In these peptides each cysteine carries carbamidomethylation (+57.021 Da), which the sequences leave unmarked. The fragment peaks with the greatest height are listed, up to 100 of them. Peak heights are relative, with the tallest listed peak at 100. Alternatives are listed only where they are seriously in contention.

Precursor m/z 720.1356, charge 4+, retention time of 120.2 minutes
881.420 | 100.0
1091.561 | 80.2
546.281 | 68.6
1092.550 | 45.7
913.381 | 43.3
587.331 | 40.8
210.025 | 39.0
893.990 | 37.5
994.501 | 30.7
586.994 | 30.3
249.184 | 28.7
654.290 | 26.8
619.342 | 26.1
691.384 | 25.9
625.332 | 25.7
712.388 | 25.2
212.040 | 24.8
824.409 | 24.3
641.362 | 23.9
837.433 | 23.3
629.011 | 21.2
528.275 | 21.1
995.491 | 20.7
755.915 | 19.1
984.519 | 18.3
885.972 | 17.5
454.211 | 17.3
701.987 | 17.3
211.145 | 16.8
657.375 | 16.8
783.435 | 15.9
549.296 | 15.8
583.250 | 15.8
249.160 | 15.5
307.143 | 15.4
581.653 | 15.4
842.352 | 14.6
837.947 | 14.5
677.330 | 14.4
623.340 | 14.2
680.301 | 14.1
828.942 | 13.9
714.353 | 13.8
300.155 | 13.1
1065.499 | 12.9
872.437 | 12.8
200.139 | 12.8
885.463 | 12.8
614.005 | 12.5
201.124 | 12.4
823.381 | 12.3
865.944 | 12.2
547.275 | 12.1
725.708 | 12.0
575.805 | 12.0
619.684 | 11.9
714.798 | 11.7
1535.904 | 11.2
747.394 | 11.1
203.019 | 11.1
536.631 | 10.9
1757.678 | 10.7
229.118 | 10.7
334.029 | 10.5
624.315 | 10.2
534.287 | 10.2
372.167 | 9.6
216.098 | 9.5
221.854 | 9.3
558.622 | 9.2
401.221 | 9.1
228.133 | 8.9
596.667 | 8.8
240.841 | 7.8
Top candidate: KAEAQIAAKNLDKEYLPIGGLAEFCK
Match probability: 99%
Precursor mass error: +0.9 ppm; Matched intensity: 47%; Bond coverage: 16 of 25; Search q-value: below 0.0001; Neutral mass: 2876.513 Da
Interpreted peaks:
  307.143 y2
  454.211 y3
  583.250 y4
  654.290 y5
  824.409 y7
  881.420 y8
  994.501 y9
  1091.561 y10
  546.281 y10++
  200.139 b2
  528.275 b5
  641.362 b6
  712.388 b7
  783.435 b8
  691.384 b13++
  755.915 b14++
  837.433 b15++
  893.990 b16++
  623.340 b6-H2O
  747.394 b14-NH3++
  828.942 b15-NH3++
  885.463 b16-NH3++
  201.124 int. LD-CO
  211.145 int. LP
  228.133 int. NL
  229.118 int. LD
  885.972 b16-NH3++ iso1

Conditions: The study's record names Homo sapiens and Mus musculus. Protease for the digest: trypsin. Instrument | Q Exactive.